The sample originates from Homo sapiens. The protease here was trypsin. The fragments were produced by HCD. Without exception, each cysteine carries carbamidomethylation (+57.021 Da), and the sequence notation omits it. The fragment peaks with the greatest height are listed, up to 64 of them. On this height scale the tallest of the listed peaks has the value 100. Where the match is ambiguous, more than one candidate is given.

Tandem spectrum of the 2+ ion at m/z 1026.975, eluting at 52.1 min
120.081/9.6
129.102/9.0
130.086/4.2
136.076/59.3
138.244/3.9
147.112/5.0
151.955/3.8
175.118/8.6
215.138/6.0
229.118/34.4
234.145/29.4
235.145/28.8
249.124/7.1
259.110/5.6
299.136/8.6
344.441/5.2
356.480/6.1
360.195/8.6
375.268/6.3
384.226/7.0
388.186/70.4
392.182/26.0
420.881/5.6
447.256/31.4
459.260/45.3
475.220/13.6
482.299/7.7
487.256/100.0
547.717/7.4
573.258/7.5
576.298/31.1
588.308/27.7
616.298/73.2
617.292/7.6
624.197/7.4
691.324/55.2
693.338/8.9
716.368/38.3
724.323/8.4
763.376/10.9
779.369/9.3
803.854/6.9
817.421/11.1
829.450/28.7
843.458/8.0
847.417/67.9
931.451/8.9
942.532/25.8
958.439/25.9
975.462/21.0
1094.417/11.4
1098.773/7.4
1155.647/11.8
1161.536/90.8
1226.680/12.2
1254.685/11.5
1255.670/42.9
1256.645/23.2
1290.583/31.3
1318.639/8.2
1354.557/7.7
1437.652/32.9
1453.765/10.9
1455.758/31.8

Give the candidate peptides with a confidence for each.
[-17.0265]-QLYVEFEGEQGVDEGGVSK
Match confidence: 99%
Also possible: none found

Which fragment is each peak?
487.256 -> b4; 1161.536 -> y12; 616.298 -> b5; 388.186 -> b3; 847.417 -> y9; 136.076 -> Imm-Y; 691.324 -> y7; 459.260 -> a4; 229.118 -> internal VE; 1437.652 -> y14; 447.256 -> y5; 1290.583 -> y13; 576.298 -> y6; 234.145 -> y2; 392.182 -> internal YVE; 958.439 -> y10-NH3; 120.081 -> Imm-F; 129.102 -> y1-H2O; 360.195 -> a3; 147.112 -> y1; 130.086 -> y1-NH3

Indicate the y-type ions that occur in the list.
y1, y2, y5, y6, y7, y9, y12, y13 and y14.

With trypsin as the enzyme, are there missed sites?
Zero missed sites.

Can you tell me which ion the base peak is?
m/z 487.256 is b4: the first 4 residues (QLYV), charge 1+.

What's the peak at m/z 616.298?
It is b5 at m/z 616.298: the first 5 residues (QLYVE), charge 1+.